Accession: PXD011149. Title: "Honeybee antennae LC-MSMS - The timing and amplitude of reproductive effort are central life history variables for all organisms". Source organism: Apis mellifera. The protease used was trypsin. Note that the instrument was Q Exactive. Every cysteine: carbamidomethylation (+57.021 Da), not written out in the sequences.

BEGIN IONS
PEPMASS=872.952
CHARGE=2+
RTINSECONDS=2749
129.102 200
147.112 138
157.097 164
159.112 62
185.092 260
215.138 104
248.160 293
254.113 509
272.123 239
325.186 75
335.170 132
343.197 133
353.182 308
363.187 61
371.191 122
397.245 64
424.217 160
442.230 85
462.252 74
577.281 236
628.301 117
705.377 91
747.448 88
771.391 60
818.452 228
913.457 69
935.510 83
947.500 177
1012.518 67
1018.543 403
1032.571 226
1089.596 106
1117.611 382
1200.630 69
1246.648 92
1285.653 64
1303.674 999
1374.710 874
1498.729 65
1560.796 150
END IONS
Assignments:
147.112 y1 +K
248.160 y2 +T
363.187 y3 +D
462.252 y4 +V
577.281 y5 +D
705.377 y6 +K
818.452 y7 +L
947.500 y8 +E
1018.543 y9 +A
1117.611 y10 +V
1246.648 y11 +E
1303.674 y12 +G
1374.710 y13 +A
1560.796 y15 +SV
185.092 b2 +SP
272.123 b3 +S
371.191 b4 +V
442.230 b5 +A
628.301 b7 +GE
129.102 y1-H2O
1285.653 y12-H2O
254.113 b3-H2O
353.182 b4-H2O
424.217 b5-H2O
157.097 a2
343.197 a4
Suggested sequence: SPSVAGEVAELKDVDTK
Probability correct: 99%
Cleavages seen: 15 of 16 | From protein: Microtubule-associated protein futsch (LOC725131, A0A7M7SP15)